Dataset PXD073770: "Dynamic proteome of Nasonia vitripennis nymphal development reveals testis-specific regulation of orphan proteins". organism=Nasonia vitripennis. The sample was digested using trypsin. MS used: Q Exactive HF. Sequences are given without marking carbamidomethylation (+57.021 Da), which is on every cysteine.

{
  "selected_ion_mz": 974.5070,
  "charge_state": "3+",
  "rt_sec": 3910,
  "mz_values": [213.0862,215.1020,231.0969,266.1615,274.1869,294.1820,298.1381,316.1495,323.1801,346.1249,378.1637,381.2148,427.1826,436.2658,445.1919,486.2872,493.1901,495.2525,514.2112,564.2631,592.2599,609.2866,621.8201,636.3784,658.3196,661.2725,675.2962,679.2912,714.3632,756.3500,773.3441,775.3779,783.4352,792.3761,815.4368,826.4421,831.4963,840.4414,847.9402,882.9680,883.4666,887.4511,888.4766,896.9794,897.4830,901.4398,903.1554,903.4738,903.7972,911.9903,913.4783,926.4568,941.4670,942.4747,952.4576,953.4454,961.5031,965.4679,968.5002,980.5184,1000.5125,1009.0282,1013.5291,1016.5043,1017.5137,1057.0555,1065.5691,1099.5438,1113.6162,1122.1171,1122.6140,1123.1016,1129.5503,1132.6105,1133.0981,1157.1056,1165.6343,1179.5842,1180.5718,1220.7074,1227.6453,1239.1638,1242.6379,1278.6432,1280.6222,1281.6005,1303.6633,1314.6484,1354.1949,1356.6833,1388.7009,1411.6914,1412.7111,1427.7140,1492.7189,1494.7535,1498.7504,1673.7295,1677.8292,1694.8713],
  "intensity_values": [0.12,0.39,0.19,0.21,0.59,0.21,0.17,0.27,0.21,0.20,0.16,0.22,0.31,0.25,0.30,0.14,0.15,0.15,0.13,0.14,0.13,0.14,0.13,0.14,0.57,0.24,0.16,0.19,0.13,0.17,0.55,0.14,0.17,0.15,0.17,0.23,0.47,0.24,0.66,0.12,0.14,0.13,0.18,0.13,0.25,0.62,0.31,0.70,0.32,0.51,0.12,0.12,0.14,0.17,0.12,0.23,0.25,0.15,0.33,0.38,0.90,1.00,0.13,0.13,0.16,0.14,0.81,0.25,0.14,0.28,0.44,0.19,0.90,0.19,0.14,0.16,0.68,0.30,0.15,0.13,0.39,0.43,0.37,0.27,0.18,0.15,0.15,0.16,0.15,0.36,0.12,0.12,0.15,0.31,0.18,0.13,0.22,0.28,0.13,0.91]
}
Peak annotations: 294.1820: y2; 381.2148: y3; 495.2525: y4; 658.3196: y5; 773.3441: y6; 901.4398: y7; 1000.5125: y8; 1129.5503: y9; 1242.6379: y10; 621.8201: y10^2; 1356.6833: y11; 1427.7140: y12; 714.3632: y12^2; 1498.7504: y13; 1694.8713: y15; 847.9402: y15^2; 911.9903: y16^2; 980.5184: y17^2; 1009.0282: y18^2; 1065.5691: y19^2; 1122.1171: y20^2; 1165.6343: y21^2; 1239.1638: y22^2; 1354.1949: y24^2; 215.1020: b2; 316.1495: b3; 445.1919: b4; 592.2599: b5; 679.2912: b6; 792.3761: b7; 1099.5438: b10; 1227.6453: b11; 840.4414: b16^2; 896.9794: b17^2; 961.5031: b18^2; 1132.6105: b21^2; 1677.8292: y15-NH3; 903.4738: y16-NH3^2; 1057.0555: y19-NH3^2; 1157.1056: y21-NH3^2; 298.1381: b3-H2O; 427.1826: b4-H2O; 887.4511: b8-H2O; 888.4766: b17-NH3^2; 564.2631: a5; 968.5002: prec-H2O^3; 213.0862: TE-H2O internal; 231.0969: TE internal; 266.1615: HK internal; 323.1801: GHK internal; 346.1249: DTE internal; 378.1637: TEF internal; 436.2658: LGHK internal; 493.1901: DTEF internal; 897.4830: b17^2+i; 1122.6140: y20^2+i
Best match: VDTEFSILGHKPVAANLEVKDYNSFK, probability 0.99
Calculated monoisotopic mass: 2920.4971 Da
Mass error: +0.7 ppm
Intensity explained: 70%
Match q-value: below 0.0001
Protein: Apolipophorins (100120378, A0A7M7G5E8)
Species: Nasonia vitripennis
Measured neutral mass: 2920.499 Da